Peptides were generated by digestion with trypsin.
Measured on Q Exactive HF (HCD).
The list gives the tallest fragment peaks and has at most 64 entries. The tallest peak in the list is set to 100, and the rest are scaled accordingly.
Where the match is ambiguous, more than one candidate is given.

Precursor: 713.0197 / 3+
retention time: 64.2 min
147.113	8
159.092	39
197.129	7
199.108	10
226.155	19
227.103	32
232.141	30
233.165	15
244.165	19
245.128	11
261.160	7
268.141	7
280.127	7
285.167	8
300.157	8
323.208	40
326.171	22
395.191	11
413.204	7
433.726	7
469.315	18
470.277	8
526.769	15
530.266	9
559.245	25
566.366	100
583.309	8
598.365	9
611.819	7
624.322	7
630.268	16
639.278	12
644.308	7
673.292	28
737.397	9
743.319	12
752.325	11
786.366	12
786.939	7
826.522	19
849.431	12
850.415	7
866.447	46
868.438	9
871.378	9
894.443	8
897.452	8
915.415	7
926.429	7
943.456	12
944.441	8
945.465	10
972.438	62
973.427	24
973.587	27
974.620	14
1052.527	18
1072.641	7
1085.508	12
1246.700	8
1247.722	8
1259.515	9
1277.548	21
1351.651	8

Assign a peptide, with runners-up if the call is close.
QRPGQGLEWIGEINPN[+0.9840]DGR
Probability correct: 0.90

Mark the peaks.
* 232.141 = y2
* 559.245 = y5
* 280.127 = y5^2
* 673.292 = y6
* 786.366 = y7
* 915.415 = y8
* 972.438 = y9
* 1085.508 = y10
* 285.167 = b2
* 624.322 = b6
* 737.397 = b7
* 866.447 = b8
* 433.726 = b8^2
* 1052.527 = b9
* 526.769 = b9^2
* 583.309 = b10^2
* 611.819 = b11^2
* 268.141 = b2-NH3
* 849.431 = b8-NH3
* 944.441 = b17-H2O^2
* 300.157 = internal GLE
* 159.092 = imm(W)

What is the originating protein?
Ig heavy chain V region TEPC 1017 (P03980), residues 58 to 76.